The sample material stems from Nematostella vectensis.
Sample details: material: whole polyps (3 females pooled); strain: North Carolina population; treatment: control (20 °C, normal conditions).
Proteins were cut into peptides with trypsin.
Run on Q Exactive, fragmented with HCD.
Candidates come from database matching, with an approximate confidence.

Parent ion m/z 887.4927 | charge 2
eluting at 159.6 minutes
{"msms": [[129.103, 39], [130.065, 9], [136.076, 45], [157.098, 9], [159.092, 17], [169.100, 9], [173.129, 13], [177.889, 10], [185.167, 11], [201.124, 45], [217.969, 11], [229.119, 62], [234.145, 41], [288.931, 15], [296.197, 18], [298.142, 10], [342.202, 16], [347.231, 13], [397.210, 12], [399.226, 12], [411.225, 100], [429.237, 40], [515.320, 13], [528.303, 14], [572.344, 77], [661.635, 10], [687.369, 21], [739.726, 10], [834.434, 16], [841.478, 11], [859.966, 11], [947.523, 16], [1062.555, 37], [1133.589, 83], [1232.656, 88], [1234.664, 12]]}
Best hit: LDLSIVADLFDGPALSK
P(correct): 0.99
Other possibilities: none close
PTMs: none
Elemental formula: C81H132N18O26
Monoisotopic mass: 1772.9560 Da
Precursor error: +8.4 ppm
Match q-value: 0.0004
Protein: Fumarylacetoacetase (NEMVEDRAFT_v1g241460, A7RY01)
Position in protein: 41-57
Taxon: Nematostella vectensis
Observed mass: 1772.971 Da
Stretches of unproven order: L1-D2, P13-A14, S16-K17
Fragment ions: {"129.10": "y1-H2O+", "169.10": "internal PA", "201.12": "a2+", "229.12": "b2+", "234.15": "y2+", "342.20": "b3+", "347.23": "y3+", "399.23": "internal IVAD", "411.23": "b4-H2O+", "429.24": "b4+", "515.32": "y5+", "572.34": "y6+", "687.37": "y7+", "834.43": "y8+", "947.52": "y9+", "1062.56": "y10+", "1133.59": "y11+", "1232.66": "y12+"}